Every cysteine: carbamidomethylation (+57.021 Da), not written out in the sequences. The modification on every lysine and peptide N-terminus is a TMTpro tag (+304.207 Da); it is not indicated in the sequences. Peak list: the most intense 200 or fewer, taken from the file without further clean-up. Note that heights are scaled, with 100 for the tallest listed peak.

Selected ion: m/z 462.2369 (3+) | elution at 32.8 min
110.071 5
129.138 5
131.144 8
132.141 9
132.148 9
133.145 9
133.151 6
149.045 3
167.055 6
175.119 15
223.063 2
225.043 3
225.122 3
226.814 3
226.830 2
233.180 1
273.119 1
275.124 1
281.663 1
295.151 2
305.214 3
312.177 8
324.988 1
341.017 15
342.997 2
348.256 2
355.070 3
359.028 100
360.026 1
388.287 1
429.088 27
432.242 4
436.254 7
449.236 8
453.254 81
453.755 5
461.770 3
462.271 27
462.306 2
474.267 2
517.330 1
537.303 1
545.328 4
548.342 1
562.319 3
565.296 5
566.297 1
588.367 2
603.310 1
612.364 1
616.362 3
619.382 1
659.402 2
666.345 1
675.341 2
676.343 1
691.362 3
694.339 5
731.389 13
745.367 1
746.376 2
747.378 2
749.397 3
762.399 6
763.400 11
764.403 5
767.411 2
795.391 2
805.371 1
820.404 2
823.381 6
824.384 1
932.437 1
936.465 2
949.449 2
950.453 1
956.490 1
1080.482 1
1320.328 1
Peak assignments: {"175.119": "y(1)", "132.141": "reporter ion", "133.145": "reporter ion", "132.148": "reporter ion", "312.177": "y(2)", "131.144": "reporter ion", "449.236": "y(3)", "436.254": "b(1)", "823.381": "b(4)", "133.151": "reporter ion", "565.296": "b(2)", "129.138": "reporter ion", "110.071": "imm H", "694.339": "b(3)", "562.319": "y(4)", "691.362": "y(5)", "225.122": "y(3)^2+", "305.214": "cleaved tag", "949.449": "y(7)", "795.391": "a(4)", "295.151": "y(2)-NH3", "936.465": "b(5)", "820.404": "y(6)", "281.663": "y(4)^2+", "824.384": "b(4) M+1", "666.345": "a(3)", "537.303": "a(2)", "950.453": "y(7) M+1", "805.371": "b(4)-H2O", "566.297": "b(2) M+1"}
Proposed peptide: MEQ(deam)ELHHR
Confidence in the match: 99%
Modified residues: deamidation on Q3
Theoretical neutral mass: 1383.6890 Da
Precursor mass error: -0.1 ppm
Matched intensity: 26%
Bond coverage: 7 of 7
Measured neutral mass: 1383.689 Da

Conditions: Proteolytic enzyme: trypsin. Mass spectrometer used: Orbitrap Fusion Lumos.